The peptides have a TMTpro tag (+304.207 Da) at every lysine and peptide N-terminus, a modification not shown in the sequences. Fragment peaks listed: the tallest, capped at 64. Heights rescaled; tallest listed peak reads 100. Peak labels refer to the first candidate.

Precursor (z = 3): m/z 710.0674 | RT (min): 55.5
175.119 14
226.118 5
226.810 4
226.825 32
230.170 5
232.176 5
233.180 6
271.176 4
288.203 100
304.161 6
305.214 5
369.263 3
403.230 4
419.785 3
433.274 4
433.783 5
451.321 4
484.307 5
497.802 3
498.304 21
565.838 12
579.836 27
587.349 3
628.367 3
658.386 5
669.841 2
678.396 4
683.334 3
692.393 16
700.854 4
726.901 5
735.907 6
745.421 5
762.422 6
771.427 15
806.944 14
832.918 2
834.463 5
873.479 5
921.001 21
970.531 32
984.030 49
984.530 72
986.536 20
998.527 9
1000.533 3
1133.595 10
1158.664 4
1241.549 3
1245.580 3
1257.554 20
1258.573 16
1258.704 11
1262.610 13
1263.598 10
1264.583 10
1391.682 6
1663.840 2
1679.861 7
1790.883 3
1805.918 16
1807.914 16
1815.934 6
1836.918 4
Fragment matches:
ion	m/z
y1 +R	175.119
y2 +L	288.203
y3 +D	403.230
y5 +AI	587.349
y6 +A	658.386
y7 +S	745.421
y8 +Q	873.479
y9 +P	970.531
y10 +Y	1133.595
y12 +EE	1391.682
b1²⁺ +K	369.263
b2²⁺ +E	433.783
b3²⁺ +E	498.304
b4 +Y	1158.664
b4²⁺	579.836
b5²⁺ +P	628.367
b6²⁺ +Q	692.393
b7²⁺ +S	735.907
b8²⁺ +A	771.427
b9²⁺ +A	806.944
b11²⁺ +ID	921.001
y2-NH3	271.176
b7-H2O²⁺	726.901
b8-H2O²⁺	762.422
PQ internal	226.118
tag ion	305.214
Match: KEEYPQSAAIDLR (prob. 99%)
Modified residues: only the fixed ones; Chemical formula: C82[13C]14H156N20[15N]4O29; Calculated mass: 2127.1821 Da; Intensity explained: 46%; Observed mass: 2127.180 Da; Order taken from the database: none

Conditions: The digesting enzyme was trypsin. Acquisition was done on Orbitrap Fusion Lumos.